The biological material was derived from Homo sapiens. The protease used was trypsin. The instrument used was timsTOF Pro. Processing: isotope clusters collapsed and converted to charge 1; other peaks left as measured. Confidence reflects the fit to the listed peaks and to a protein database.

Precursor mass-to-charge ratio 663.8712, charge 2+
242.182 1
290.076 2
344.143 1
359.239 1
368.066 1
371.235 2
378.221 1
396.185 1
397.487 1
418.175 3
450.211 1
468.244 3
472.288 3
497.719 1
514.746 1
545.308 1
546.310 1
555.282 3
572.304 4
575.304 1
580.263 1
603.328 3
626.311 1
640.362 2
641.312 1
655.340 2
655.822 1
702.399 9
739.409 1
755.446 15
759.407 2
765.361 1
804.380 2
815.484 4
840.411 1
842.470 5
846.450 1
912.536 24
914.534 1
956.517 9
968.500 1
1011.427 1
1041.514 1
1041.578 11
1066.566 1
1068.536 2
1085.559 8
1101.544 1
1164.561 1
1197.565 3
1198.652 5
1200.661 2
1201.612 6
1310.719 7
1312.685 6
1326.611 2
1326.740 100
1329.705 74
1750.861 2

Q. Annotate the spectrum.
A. 359.239 y3 +ALR, 545.308 y5 +GE, 755.446 y7 +PL, 378.221 y7++, 842.470 y8 +S, 956.517 y9 +N, 1085.559 y10 +E, 1198.652 y11 +L, 242.182 b2 +KL, 371.235 b3 +E, 572.304 b5 +NS, 968.500 b9, 1068.536 y10-NH3, 468.244 b4-NH3, 555.282 b5-NH3, 1326.740 parent

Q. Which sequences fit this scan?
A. KLENSPLGEALR
Confidence in the match: 99%

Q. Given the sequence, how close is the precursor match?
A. Computed m/z 663.8724, giving -1.9 ppm error.

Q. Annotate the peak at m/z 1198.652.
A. The signal at m/z 1198.652 is annotated y11: the last 11 residues (LENSPLGEALR), charge 1+.

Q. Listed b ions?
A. b2, b3, b5 and b9.

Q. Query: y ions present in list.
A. y3, y5, y7, y8, y9, y10 and y11.